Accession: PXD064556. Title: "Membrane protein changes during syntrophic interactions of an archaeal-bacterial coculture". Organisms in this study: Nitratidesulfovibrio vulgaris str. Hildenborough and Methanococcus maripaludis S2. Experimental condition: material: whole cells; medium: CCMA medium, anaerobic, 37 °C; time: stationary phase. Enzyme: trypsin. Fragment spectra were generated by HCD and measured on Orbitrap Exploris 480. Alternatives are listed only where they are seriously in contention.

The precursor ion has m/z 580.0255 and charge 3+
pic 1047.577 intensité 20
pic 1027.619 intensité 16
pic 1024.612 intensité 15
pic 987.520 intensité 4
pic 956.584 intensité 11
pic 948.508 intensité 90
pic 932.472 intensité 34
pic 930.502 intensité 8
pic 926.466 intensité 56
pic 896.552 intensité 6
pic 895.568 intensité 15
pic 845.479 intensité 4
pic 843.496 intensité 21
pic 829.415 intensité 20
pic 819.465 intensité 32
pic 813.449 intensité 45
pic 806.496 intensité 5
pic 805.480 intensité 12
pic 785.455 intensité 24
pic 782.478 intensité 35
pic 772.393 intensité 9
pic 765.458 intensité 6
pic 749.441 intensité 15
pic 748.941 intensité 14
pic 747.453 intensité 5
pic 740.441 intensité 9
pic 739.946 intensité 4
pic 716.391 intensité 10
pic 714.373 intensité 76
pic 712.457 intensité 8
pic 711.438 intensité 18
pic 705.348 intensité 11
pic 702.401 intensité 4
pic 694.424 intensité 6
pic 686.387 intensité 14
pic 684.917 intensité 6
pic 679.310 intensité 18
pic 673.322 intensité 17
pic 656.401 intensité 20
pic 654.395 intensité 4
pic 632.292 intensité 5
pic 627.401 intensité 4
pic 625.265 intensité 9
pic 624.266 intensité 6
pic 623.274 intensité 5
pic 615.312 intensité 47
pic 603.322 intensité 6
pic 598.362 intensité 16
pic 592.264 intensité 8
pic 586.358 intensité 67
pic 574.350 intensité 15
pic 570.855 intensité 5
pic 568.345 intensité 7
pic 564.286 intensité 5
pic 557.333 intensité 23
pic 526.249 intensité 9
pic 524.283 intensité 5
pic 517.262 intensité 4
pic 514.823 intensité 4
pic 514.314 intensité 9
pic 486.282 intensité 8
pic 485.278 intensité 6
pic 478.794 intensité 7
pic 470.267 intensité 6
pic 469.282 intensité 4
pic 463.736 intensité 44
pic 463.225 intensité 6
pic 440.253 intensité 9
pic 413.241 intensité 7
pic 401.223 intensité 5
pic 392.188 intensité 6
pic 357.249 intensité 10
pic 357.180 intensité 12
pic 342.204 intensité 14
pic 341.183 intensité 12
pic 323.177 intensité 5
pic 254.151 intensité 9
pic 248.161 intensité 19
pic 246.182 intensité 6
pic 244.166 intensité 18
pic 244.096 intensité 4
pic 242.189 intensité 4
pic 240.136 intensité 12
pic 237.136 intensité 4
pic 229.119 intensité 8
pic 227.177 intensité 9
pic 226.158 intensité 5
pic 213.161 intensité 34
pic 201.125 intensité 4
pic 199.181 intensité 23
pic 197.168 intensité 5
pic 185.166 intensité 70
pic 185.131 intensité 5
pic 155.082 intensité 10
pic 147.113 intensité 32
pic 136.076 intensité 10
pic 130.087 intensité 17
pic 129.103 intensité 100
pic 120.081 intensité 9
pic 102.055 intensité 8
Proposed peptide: KLQDLLALEKPATAVK
Reliability: confident
Elemental formula: C79H140N20O23
Cleavages seen: 12 of 15
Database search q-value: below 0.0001
Protein match: Conserved hypothetical archaeal protein (MMP1637, Q6LWR9)
Precursor neutral mass: 1737.055 Da
Residues whose order the peaks leave open: P11-A14
Annotation: [(102.055, "imm(E)"), (129.103, "y1-H2O+"), (130.087, "y1-NH3+"), (147.113, "y1+"), (201.125, "y4-NH3++"), (242.189, "b2+"), (246.182, "y2+"), (341.183, "internal PATA"), (357.180, "internal LQD"), (413.241, "y8-H2O++"), (440.253, "internal PATAV"), (478.794, "y9++"), (485.278, "b4+"), (514.314, "y10++"), (568.345, "y6-H2O+"), (570.855, "y11++"), (574.350, "precursor-NH3+++"), (586.358, "y6+"), (598.362, "b5+"), (627.401, "y12++"), (684.917, "y13++"), (694.424, "b6-NH3+"), (711.438, "b6+"), (739.946, "y14-H2O++"), (748.941, "y14++"), (749.441, "y14++ isotope"), (765.458, "b7-NH3+"), (782.478, "b7+"), (805.480, "y15++"), (843.496, "y8+"), (895.568, "b8+"), (956.584, "y9+"), (1024.612, "b9+"), (1027.619, "y10+")]
Further peaks fit a co-eluting peptide: IVEYVAELPK/2 at m/z 580.84, with b2+ 213.161, y2+ 244.166, b3+ 342.204, y3+ 357.249, y5+ 557.333, y6+ 656.401, y7+ 819.465, y8+ 948.508, y9+ 1047.577